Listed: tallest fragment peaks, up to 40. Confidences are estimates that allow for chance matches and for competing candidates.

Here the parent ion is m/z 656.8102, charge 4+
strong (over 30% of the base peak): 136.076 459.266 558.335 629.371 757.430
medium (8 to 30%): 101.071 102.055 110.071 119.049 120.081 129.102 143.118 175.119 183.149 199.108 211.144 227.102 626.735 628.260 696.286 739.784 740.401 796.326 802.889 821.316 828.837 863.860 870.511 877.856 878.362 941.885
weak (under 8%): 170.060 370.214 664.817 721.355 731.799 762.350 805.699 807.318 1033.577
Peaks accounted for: 175.119 = y1, 459.266 = y4, 558.335 = y5, 629.371 = y6, 757.430 = y7, 870.511 = y8, 1033.577 = y9, 664.817 = y12(2+), 721.355 = y13(2+), 802.889 = y14(2+), 211.144 = b2, 740.401 = y7-NH3, 183.149 = a2, 199.108 = int. PE-CO, 227.102 = int. PE, 101.071 = immonium Q, 102.055 = immonium E, 136.076 = immonium Y
Ranked matches:
1. LPEGTTYEEYLGAEYLQAVGNIR + a calcium ion in place of two protons (+37.947 Da) (site open): probable

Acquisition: The material is from Rattus norvegicus. The study defines the protein composition of scent marks deposited by female rats and compares it with voided urine and clitoral gland extracts to identify the tissue origin of scent proteins. Samples come from Brown Norway and Wistar Han laboratory females and from wild-caught females, and were analysed by label-free quantitative proteomics. The sample: method: nanoLC-MS/MS, data-dependent acquisition, label-free. Digestion was done with trypsin.